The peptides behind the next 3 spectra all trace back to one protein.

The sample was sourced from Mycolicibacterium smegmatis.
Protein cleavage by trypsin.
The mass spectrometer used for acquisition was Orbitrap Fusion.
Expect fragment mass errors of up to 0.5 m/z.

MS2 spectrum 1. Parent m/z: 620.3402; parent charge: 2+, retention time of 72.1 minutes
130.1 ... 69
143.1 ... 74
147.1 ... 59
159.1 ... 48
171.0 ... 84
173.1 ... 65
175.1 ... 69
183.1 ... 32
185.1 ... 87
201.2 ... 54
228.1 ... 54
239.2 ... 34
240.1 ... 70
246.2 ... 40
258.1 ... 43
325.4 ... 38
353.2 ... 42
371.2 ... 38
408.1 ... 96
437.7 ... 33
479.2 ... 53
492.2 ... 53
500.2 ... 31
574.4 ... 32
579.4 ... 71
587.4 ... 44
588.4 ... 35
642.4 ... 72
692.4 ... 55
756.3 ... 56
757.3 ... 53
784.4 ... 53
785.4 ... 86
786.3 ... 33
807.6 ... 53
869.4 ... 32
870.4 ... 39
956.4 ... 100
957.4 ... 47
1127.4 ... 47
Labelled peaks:
| m/z | ion |
|---|---|
| 143.1 | a2+ |
| 147.1 | y1+ |
| 171.0 | b2+ |
| 353.2 | b4-H2O+ |
| 371.2 | b4+ |
| 408.1 | y4+ |
| 479.2 | y5+ |
| 642.4 | y6+ |
| 756.3 | y7+ |
| 869.4 | y8+ |
| 956.4 | y9+ |
| 957.4 | y9+ 13C |
Top hit: IGLSINYAGGFK
Confidence: 99%

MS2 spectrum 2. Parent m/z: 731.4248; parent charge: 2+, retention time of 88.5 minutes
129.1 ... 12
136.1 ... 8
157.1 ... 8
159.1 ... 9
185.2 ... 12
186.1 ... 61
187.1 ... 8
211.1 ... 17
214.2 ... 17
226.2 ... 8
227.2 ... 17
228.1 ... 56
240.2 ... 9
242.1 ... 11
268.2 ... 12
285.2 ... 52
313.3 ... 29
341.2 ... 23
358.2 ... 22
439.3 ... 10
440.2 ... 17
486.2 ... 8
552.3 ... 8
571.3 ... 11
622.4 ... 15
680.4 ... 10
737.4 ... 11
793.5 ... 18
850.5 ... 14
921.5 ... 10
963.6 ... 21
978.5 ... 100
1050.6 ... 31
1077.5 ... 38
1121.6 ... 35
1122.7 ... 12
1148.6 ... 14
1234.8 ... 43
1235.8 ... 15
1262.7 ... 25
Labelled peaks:
| m/z | ion |
|---|---|
| 136.1 | imm Y |
| 157.1 | y1-H2O+ |
| 211.1 | b2-NH3+ |
| 228.1 | b2+ |
| 313.3 | a3+ |
| 341.2 | b3+ |
| 439.3 | y3+ |
| 552.3 | y4+ |
| 680.4 | y5+ |
| 793.5 | y6+ |
| 963.6 | y8+ |
| 1050.6 | y9+ |
| 1121.6 | y10+ |
| 1122.7 | y10+ 13C |
| 1234.8 | y11+ |
| 1235.8 | y11+ 13C |
Top hit: VQLASGILQLYTR
Confidence: 99%

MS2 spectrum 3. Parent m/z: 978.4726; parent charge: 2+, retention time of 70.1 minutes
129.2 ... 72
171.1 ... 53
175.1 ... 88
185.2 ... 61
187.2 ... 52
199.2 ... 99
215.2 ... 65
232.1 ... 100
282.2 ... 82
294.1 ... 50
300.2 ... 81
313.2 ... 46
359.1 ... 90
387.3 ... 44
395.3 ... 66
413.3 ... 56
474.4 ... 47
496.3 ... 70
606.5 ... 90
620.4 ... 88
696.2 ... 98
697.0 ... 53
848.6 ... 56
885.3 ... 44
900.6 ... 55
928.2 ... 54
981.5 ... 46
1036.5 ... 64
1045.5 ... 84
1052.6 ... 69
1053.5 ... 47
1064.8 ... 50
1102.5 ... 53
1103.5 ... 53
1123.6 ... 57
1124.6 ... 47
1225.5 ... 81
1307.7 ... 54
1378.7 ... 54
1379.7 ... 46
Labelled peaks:
| m/z | ion |
|---|---|
| 171.1 | a2+ |
| 175.1 | y1+ |
| 199.2 | b2+ |
| 232.1 | y2+ |
| 282.2 | b3-H2O+ |
| 300.2 | b3+ |
| 395.3 | b4-H2O+ |
| 413.3 | b4+ |
| 496.3 | b5-H2O+ |
| 696.2 | y6+ |
| 928.2 | y18++ |
| 981.5 | y9+ |
| 1052.6 | y10+ |
| 1053.5 | y10+ 13C |
| 1123.6 | y11+ |
| 1124.6 | y11+ 13C |
Top hit: TPTLTAM[Oxidation]TAAGLDYVSDGR
Confidence: 99%

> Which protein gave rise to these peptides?
Luciferase-like oxidoreductase (MSMEI_6425, I7GFZ2).

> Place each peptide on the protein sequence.
IGLSINYAGGFK (3-14), VQLASGILQLYTR (55-67), TPTLTAMTAAGLDYVSDGR (68-86).

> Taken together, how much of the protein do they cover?
44 of 345 residues (13%).